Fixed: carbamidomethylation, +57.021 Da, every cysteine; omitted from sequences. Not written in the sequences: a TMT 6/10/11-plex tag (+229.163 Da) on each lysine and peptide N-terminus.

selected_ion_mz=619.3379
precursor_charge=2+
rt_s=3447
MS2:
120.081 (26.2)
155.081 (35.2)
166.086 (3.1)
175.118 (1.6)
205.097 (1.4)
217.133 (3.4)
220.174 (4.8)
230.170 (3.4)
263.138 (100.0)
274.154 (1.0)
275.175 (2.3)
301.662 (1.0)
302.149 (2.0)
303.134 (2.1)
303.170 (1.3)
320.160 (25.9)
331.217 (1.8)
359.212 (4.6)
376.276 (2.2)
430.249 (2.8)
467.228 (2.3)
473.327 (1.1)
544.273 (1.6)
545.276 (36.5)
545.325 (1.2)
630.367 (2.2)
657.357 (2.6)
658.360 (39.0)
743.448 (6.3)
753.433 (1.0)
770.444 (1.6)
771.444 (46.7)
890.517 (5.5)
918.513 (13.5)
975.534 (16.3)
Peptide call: EADLLFGPF
Certainty: 99%
Runners-up: none found
Mods: only the fixed ones
Theoretical neutral mass: 1236.6593 Da
Precursor mass error: +1.5 ppm
Explained intensity: 93%
Bonds covered: 8 of 8
Peptide ends: one end was not made by the enzyme
Order not shown by the fragments: none
Explained peaks:
  263.138 y2
  771.444 b5
  658.360 b4
  545.276 b3
  155.081 int. GP
  120.081 immonium F
  320.160 y3
  975.534 b7
  918.513 b6
  743.448 a5
  890.517 a6
  359.212 b1
  230.170 intact tag
  166.086 y1
  430.249 b2
  467.228 y4
  630.367 a4
  302.149 y3-H2O
  331.217 a1
  205.097 int. FG
  753.433 b5-H2O

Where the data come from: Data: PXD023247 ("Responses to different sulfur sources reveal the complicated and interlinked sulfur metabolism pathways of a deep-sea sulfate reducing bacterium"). Organism: Oceanidesulfovibrio marinus. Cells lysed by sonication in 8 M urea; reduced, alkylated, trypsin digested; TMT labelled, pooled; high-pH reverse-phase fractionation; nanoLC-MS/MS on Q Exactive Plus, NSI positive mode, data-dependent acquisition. Recorded for this sample: run type: fraction series; strain: CS1; material: cells. Protease: trypsin. Mass spectrometer Q Exactive Plus, fragmentation HCD.